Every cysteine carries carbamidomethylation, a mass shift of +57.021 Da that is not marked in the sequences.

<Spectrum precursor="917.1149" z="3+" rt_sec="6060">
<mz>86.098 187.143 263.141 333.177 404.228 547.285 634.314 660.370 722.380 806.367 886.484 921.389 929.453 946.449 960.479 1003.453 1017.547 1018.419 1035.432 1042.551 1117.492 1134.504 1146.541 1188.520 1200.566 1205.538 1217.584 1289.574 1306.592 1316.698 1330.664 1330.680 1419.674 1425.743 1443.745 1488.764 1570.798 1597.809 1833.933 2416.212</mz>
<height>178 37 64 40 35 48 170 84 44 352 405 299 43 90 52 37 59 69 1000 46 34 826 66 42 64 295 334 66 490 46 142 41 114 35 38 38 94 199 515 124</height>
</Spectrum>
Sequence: TIQGFLGNEGEALLTAVNDGDTEASAR
Match confidence: very strong
Molecular formula: C115H185N33O45 | Error: +1.0 ppm | Matched intensity: 75% | Backbone bonds with an ion: 14 of 26 | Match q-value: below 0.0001 | Protein match: RNA polymerase-associated protein RapA (rapA, C3K902) | Position in protein: 370-396 | Species: Pseudomonas fluorescens | Neutral mass: 2748.323 Da | Order taken from the database: T1-F5, G7-E9, G10-E11, G20-D21, T22-E23, A24-R27
Labelled peaks: 404.228 -> y4, 634.314 -> y6, 806.367 -> y8, 921.389 -> y9, 1035.432 -> y10, 1134.504 -> y11, 1205.538 -> y12, 1306.592 -> y13, 1419.674 -> y14, 547.285 -> b5, 660.370 -> b6, 960.479 -> b9, 1146.541 -> b11, 1217.584 -> b12, 1330.664 -> b13, 1443.745 -> b14, 1018.419 -> y10-NH3, 1188.520 -> y12-NH3, 1289.574 -> y13-NH3, 1200.566 -> b12-NH3, 1425.743 -> b14-H2O, 1597.809 -> b16-H2O, 187.143 -> a2, 86.098 -> imm(L/I)

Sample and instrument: The specimen is from Pseudomonas fluorescens. Experimental condition: material: cells; medium: BHI broth; time: 24 h growth; extract: whole-cell lysate, tryptic digest. Peptides were generated by digestion with trypsin. The instrument was TripleTOF 6600.